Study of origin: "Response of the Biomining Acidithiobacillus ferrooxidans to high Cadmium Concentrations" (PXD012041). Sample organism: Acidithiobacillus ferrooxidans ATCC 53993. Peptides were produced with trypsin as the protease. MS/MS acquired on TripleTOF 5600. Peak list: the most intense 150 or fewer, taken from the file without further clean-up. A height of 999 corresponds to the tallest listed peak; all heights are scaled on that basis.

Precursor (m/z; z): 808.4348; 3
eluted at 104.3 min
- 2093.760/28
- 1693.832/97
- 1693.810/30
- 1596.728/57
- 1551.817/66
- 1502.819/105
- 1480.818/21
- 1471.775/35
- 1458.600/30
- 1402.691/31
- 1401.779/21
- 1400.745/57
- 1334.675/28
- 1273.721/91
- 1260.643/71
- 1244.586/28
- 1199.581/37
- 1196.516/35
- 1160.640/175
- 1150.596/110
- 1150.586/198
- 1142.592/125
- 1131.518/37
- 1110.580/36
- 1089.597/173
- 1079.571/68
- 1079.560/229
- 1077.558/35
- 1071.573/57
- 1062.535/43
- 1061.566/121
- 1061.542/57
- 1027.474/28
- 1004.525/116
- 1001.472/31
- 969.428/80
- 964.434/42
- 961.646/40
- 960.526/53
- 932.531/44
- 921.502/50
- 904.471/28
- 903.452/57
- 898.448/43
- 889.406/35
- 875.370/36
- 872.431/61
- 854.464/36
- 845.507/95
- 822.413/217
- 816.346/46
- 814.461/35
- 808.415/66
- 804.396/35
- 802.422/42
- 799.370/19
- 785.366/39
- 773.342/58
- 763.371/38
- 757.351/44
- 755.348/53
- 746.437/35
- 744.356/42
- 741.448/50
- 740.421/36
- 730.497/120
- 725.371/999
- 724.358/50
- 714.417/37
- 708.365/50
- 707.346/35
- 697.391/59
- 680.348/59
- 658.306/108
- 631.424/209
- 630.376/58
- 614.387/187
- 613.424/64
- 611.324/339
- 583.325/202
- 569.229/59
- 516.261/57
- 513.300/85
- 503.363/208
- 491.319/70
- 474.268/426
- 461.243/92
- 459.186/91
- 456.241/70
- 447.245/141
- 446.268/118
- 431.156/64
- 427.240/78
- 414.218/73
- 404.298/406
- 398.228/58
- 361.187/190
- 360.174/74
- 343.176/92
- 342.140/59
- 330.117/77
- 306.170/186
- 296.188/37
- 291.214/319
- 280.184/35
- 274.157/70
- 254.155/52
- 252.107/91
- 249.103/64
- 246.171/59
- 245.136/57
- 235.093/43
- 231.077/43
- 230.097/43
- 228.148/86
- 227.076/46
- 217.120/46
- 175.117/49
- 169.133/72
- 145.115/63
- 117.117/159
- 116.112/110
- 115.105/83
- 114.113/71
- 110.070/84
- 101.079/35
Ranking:
1. [iTRAQ4plex]-ESLHNPVTGALAEDDVQVIK[iTRAQ4plex] (prob. 0.99)
Precursor mass error: -5.0 ppm; Explained intensity: 54%; Bonds covered: 18 of 19; Protein match: Sulfite reductase [NADPH] hemoprotein beta-component (cysI, B5EQW2); Species: Acidithiobacillus ferrooxidans; Precursor neutral mass: 2422.283 Da
Annotation:
291.214: y1
404.298: y2
503.363: y3
631.424: y4
730.497: y5
845.507: y6
1089.597: y8
1160.640: y9
1273.721: y10
1401.779: y12
1502.819: y13
274.157: b1
361.187: b2
474.268: b3
611.324: b4
306.170: b4²⁺
725.371: b5
822.413: b6
921.502: b7
461.243: b7²⁺
1079.560: b9
1150.596: b10
1693.832: b15
1071.573: y8-H2O
343.176: b2-H2O
707.346: b5-H2O
904.471: b7-NH3
1004.525: b8-H2O
1061.542: b9-H2O
446.268: a3
802.422: p-H2O³⁺
252.107: int HN
110.070: Imm-H
114.113: tag reporter
115.105: tag reporter
116.112: tag reporter
117.117: tag reporter